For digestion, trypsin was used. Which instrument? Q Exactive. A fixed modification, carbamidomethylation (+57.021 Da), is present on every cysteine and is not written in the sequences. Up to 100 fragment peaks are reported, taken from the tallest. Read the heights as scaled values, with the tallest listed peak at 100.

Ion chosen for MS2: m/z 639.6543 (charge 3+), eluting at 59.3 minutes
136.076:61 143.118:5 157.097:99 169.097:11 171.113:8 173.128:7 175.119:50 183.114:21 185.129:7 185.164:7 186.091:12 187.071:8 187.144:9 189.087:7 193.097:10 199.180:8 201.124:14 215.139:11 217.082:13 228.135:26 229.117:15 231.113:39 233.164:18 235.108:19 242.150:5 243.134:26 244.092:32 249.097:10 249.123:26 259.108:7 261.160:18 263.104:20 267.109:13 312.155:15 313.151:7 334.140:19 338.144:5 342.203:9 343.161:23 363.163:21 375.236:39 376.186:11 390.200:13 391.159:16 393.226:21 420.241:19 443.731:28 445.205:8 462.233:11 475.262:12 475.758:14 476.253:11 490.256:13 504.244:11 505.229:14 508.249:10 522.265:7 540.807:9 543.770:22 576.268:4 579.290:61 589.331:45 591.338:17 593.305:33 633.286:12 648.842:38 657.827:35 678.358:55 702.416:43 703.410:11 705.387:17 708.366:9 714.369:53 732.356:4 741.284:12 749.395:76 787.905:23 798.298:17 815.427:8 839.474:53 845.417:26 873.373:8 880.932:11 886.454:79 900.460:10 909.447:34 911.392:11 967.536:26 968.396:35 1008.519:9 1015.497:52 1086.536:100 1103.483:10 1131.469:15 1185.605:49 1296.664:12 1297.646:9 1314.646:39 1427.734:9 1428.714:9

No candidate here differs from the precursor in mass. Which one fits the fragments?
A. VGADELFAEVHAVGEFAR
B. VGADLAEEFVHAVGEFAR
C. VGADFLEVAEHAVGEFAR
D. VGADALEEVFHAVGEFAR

(C)

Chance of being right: 99%
Interpreted peaks: 175.12 is y1; 393.23 is y3; 522.27 is y4; 579.29 is y5; 678.36 is y6; 749.40 is y7; 886.45 is y8; 443.73 is y8²⁺; 1015.50 is y9; 508.25 is y9²⁺; 1086.54 is y10; 543.77 is y10²⁺; 1185.61 is y11; 593.31 is y11²⁺; 1314.65 is y12; 657.83 is y12²⁺; 1427.73 is y13; 714.37 is y13²⁺; 787.91 is y14²⁺; 845.42 is y15²⁺; 880.93 is y16²⁺; 909.45 is y17²⁺; 157.10 is b2; 228.14 is b3; 343.16 is b4; 732.36 is b7; 143.12 is int(VA-CO); 171.11 is int(VA); 187.07 is int(AD); 201.12 is int(EV-CO); 215.14 is int(LE-CO); 229.12 is int(EV); 233.16 is int(FL-CO); 235.11 is int(DF-CO); 243.13 is int(LE); 244.09 is int(GAD); 249.10 is int(EH-H2O); 261.16 is int(FL); 263.10 is int(DF); 267.11 is int(EH); 334.14 is int(ADF); 338.14 is int(AEH); 342.20 is int(LEV); 376.19 is int(DFL); 390.20 is int(FLE); 391.16 is int(GADF); 505.23 is int(DFLE)